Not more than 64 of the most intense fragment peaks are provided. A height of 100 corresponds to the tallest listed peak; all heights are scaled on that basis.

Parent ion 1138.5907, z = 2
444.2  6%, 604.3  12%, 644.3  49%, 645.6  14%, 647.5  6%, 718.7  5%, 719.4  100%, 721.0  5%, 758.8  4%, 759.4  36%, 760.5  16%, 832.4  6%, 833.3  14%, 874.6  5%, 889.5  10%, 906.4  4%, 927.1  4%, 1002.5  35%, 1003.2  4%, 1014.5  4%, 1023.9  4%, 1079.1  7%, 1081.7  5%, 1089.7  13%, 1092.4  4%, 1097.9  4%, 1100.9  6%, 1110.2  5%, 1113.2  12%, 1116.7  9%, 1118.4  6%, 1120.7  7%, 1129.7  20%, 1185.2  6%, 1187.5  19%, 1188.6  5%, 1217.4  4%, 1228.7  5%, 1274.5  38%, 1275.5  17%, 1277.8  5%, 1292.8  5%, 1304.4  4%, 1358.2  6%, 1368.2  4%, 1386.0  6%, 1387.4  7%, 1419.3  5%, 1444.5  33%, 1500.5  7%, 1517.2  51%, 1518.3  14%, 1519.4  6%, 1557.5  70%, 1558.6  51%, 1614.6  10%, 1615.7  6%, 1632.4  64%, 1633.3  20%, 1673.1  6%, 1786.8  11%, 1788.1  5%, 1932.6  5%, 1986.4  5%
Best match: (+229.16)-PYNDIGIGQSQDDSIVGLR - 0.99
Mods: a TMT 6/10/11-plex tag on the N-terminus
Elemental formula: C95[13C]4H159N26[15N]O34
Theoretical neutral mass: 2275.1647 Da
Share of listed intensity explained: 61%
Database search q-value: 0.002
Observed mass: 2275.167 Da
What each peak is: {"719.4": "b4+", "1557.5": "y15+", "1558.6": "y15+ iso1", "644.3": "y6+", "1274.5": "y12+", "759.4": "y7+", "1002.5": "y9+ or b7+", "1444.5": "y14+", "1129.7": "parent-H2O++", "1187.5": "b9+", "1275.5": "y12+ iso1", "760.5": "y7+ iso1", "1089.7": "y10+", "604.3": "b3+", "1786.8": "y17+", "889.5": "b6+", "1614.6": "b13-H2O+", "1500.5": "b12-NH3+", "444.2": "y4+", "832.4": "b5+", "1188.6": "b9+ iso1", "874.6": "y8+", "1217.4": "y11+"}

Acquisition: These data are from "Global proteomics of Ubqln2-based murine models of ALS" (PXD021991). Species listed for the study: Homo sapiens and Mus musculus. Sample details: material: hippocampus; tmt channels: Ubqln2 knockout and wild type littermates mixed; method: TMT10-plex SPS-MS3, Orbitrap Fusion; fraction: 1. Digestion enzyme: trypsin. Precursors were fragmented using CID. Low-resolution MS/MS; allow 0.5 m/z on fragment masses.